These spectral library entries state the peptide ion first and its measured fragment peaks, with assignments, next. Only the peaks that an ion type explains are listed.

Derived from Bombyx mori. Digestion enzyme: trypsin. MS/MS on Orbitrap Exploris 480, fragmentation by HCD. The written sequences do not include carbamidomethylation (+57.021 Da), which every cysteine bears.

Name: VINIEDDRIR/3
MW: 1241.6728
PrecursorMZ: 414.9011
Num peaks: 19
175.120 58 y1
185.166 98 a2
213.162 16 b2
222.658 33 y3++
280.172 47 y4++
288.205 15 y2
337.685 10 y5++
402.204 8 y6++
423.263 32 b4-NH3
444.308 12 y3
458.750 22 y7++
515.771 100 y8++
542.311 8 y4-NH3
551.324 25 b5-H2O
569.335 10 b5
572.314 37 y9++
657.336 14 y5-NH3
786.380 31 y6-NH3
803.412 8 y6
ID confidence: very high

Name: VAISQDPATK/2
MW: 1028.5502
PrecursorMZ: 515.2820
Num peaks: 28
129.103 100 y1-H2O
130.087 10 y1-NH3
143.119 38 a2
147.114 16 y1
157.135 13 int(AI-CO)
169.098 5 int(PA)
171.114 37 b2
173.130 5 int(IS-CO)
183.114 3 int(IS-H2O)
185.130 5 int(AI)
201.125 6 int(IS)
216.099 4 int(SQ)
230.152 3 y2-H2O
244.095 3 int(QD)
248.162 12 y2
270.147 6 int(PAT)
284.200 2 b3
319.200 3 y3
331.127 8 int(SQD)
398.243 5 y4-H2O
416.253 66 y4
531.281 11 y5
642.317 5 y6-NH3
659.340 8 y6
728.363 3 y7-H2O
746.373 54 y7
859.458 20 y8
930.495 11 y9
ID confidence: high